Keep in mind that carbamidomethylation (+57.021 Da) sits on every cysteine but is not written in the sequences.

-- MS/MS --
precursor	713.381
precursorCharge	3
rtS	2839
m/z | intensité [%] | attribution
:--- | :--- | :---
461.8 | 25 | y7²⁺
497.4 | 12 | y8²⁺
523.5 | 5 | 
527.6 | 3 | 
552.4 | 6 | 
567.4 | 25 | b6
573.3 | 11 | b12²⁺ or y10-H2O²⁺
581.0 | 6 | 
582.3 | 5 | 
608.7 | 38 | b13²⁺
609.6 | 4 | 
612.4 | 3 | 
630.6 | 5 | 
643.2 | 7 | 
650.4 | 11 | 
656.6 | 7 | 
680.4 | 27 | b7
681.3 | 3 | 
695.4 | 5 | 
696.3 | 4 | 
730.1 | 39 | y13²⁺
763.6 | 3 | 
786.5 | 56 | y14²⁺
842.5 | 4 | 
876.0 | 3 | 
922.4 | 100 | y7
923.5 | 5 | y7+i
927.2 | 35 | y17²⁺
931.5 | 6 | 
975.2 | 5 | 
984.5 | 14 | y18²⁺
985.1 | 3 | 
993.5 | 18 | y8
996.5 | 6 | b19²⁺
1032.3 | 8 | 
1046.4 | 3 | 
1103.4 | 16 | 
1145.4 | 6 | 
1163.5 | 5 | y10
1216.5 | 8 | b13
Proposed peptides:
- GIDPALLPVVGIAPEWM[Oxidation]SEK (prob. 99%)
Molecular formula: C98H156N22O29S; Share of listed intensity explained: 76%; Measured neutral mass: 2137.121 Da; Residues the ladder does not order: G1-I2, P4-L6, P8-V10, G11-I12, P14-E19

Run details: The study covers Acetobacterium wieringae and Anaerotignum neopropionicum DSM 3847. Experimental condition: strain: Acetobacterium wieringae strain JM + Anaerotignum neopropionicum DSM 3847; material: cell pellet; treatment: carbon monoxide with 20 mM acetate; medium: basal medium with 1 mM formate, 0.1 g/L yeast extract, 20 mM acetate, CO/N2/CO2 (50:30:20) headspace; time: day 4; extract: SDS lysate, in-gel trypsin digest; fraction: gel slice 1. Proteolytic enzyme: trypsin. Measured on LTQ Orbitrap (CID). Fragment masses are of low resolution, good to about 0.5 m/z.